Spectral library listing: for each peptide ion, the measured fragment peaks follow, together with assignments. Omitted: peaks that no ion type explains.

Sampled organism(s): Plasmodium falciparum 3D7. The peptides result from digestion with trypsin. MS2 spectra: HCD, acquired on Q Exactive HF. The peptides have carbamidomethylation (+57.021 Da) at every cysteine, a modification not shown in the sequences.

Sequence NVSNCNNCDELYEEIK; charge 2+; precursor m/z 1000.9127
147.113: 33 y1 | 186.124: 93 a2 | 197.092: 100 b2-NH3 | 214.119: 50 b2 | 260.198: 32 y2
275.080: 10 NC internal | 283.139: 8 b3-H2O | 293.112: 16 YE internal | 301.150: 9 b3 | 371.230: 21 y3-H2O
389.240: 15 y3 | 405.105: 10 CDE internal | 422.155: 23 YEE internal | 500.267: 12 y4-H2O | 518.282: 27 y4
519.149: 11 NCDE internal | 681.344: 35 y5 | 794.427: 24 y6 | 923.466: 9 y7 | 1038.496: 19 y8
1312.566: 10 y10
Chance of being right: 0.90

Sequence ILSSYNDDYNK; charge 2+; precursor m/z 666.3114
129.103: 84 y1-H2O | 130.087: 35 y1-NH3 | 136.076: 65 immonium Y | 147.113: 44 y1 | 199.181: 100 a2
227.176: 34 b2 | 261.156: 20 y2 | 345.105: 11 NDD internal | 424.220: 19 y3 | 508.169: 12 YNDD internal
539.250: 14 y4 | 768.316: 12 y6 | 1105.441: 21 y9
Chance of being right: 0.99

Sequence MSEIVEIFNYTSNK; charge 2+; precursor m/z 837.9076
120.081: 74 immonium F | 129.102: 57 y1-H2O | 130.086: 26 y1-NH3 | 136.075: 81 immonium Y | 147.112: 58 y1
201.069: 45 b2-H2O | 201.123: 28 VE-CO internal | 215.139: 23 EI-CO internal | 217.082: 34 SE internal | 219.078: 27 b2
229.117: 28 VE internal | 243.132: 23 EI internal | 261.156: 39 y2 | 262.119: 29 FN internal | 330.111: 100 b3-H2O
330.165: 21 SEI internal | 348.121: 51 b3 | 348.187: 28 y3 | 449.233: 35 y4 | 612.301: 30 y5
726.334: 28 y6 | 873.403: 27 y7 | 1115.538: 23 y9
Chance of being right: 0.99